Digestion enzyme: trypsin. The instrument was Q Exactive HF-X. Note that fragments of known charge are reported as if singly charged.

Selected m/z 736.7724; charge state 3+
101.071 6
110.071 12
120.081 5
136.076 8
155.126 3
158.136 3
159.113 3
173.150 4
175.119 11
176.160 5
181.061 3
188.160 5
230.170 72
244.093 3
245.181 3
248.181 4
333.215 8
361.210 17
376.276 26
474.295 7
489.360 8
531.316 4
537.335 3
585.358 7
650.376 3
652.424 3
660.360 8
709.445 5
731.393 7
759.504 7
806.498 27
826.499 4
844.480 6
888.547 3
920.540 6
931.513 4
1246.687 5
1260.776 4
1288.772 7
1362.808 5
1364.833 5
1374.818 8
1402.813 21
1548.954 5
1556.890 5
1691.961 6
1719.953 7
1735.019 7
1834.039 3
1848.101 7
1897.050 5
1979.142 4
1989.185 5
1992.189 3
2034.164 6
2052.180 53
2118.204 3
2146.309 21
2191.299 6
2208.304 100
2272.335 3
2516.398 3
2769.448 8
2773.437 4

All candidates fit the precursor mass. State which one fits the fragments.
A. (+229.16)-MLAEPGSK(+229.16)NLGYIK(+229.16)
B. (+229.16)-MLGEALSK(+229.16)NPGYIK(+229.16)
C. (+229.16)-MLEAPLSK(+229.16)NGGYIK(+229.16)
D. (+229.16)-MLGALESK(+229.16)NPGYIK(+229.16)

Final answer: B, (+229.16)-MLGEALSK(+229.16)NPGYIK(+229.16). How many b and y ions match? 11 for A, 22 for B, 11 for C and 19 for D.

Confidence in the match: almost certain
Annotated peaks: 2208.304 [precursor], 230.170 [intact tag], 806.498 [y5], 376.276 [y1], 1402.813 [b9], 361.210 [b1], 1374.818 [a9], 489.360 [y2], 660.360 [b4], 333.215 [a1], 136.076 [imm. Y], 1719.953 [b12], 1848.101 [y13], 1288.772 [b8], 1735.019 [y12], 474.295 [b2], 731.393 [b5], 920.540 [y6], 844.480 [b6], 1691.961 [a12], 709.445 [y4], 1364.833 [y8], 1548.954 [y10], 1556.890 [b11], 1260.776 [y7-17], 931.513 [b7], 531.316 [b3], 652.424 [y3], 245.181 [y2^2]